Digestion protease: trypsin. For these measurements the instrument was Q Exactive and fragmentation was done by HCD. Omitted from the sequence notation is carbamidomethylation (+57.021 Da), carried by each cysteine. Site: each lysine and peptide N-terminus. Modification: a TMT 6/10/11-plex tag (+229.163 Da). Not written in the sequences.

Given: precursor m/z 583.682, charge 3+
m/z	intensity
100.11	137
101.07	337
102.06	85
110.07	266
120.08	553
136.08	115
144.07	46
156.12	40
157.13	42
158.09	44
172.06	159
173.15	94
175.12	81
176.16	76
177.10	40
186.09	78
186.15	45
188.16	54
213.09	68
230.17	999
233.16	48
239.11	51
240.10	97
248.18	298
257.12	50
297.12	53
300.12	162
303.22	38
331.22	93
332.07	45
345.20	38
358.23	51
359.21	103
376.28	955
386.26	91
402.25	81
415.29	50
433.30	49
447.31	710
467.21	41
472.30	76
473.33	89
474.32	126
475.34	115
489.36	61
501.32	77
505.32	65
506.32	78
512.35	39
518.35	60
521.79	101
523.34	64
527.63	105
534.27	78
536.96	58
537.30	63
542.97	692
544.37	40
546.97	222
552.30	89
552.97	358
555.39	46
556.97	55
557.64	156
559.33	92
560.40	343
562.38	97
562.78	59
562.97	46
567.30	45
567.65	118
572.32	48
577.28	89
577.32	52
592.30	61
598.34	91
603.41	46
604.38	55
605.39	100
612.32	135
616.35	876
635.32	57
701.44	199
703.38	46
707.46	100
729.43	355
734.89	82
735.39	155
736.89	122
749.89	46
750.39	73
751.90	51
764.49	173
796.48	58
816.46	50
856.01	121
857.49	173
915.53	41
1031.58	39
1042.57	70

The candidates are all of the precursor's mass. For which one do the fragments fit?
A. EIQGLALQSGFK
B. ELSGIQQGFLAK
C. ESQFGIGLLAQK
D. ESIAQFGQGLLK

B - ELSGIQQGFLAK.

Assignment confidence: firm, 99%
Explained peaks: 101.07: Q immonium, 102.06: E immonium, 120.08: F immonium, 230.17: intact tag, 331.22: a1, 359.21: b1, 376.28: y1, 447.31: y2, 472.30: b2, 559.33: b3, 560.40: y3, 598.34: b4-H2O, 616.35: b4, 701.44: a5, 707.46: y4, 729.43: b5, 764.49: y5, 857.49: b6, 1042.57: b8